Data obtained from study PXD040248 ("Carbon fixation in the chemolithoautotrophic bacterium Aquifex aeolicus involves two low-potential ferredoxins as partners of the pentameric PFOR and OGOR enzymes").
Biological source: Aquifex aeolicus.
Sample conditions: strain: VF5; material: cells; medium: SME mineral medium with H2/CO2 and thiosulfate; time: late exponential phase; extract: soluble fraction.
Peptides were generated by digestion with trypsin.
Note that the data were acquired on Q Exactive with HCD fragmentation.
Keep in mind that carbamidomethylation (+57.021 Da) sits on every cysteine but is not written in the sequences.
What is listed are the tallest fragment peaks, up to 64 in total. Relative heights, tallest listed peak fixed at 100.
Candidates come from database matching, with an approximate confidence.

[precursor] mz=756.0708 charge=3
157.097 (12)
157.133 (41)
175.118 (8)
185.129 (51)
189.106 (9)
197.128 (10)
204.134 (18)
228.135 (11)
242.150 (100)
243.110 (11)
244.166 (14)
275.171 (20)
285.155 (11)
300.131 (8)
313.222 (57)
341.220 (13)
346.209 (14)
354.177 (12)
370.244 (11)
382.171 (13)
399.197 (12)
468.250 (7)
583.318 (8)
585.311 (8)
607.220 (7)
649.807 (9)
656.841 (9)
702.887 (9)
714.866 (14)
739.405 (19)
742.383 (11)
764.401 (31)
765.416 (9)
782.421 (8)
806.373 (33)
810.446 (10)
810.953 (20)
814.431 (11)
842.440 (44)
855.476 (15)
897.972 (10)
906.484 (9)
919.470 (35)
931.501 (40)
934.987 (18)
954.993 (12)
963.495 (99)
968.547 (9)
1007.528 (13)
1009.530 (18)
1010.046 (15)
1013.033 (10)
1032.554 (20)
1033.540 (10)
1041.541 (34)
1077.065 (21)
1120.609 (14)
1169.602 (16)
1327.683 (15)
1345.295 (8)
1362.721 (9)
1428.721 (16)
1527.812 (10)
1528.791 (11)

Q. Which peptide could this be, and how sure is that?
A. IAGVGGQGVVTSAHIIGNAM(ox)AAAGK
Conf.: 99%
Alternatives: none

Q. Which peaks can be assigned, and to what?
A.
y2	204.13
y3	275.17
y4	346.21
y9	806.37
y10	919.47
y11	1032.55
y12	1169.60
y12^2	585.31
y14	1327.68
y15	1428.72
y15^2	714.87
y16	1527.81
y16^2	764.40
y18^2	842.44
y19^2	906.48
y20^2	934.99
y21^2	963.50
y22^2	1013.03
y23^2	1041.54
y24^2	1077.07
b2	185.13
b3	242.15
b4	341.22
b7	583.32
b9	739.41
y9-64	742.38
y11-64	968.55
y18-64^2	810.45
y19-17^2	897.97
y21-64^2	931.50
y21-17^2	954.99
b12-17	1009.53
a2	157.13
a4	313.22
internal-GV	157.10
internal-AGV	228.14
internal-GGQ	243.11
internal-QGV	285.16
internal-GGQG	300.13

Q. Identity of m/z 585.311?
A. The m/z 585.311 peak is y12^2, meaning the last 12 residues (HIIGNAMAAAGK), charge 2+.

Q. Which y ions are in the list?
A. y2, y3, y4, y9, y10, y11, y12, y14, y15, y16, y18, y19, y20, y21, y22, y23 and y24.

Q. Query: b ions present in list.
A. b2, b3, b4, b7 and b9.

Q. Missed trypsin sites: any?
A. No site was missed.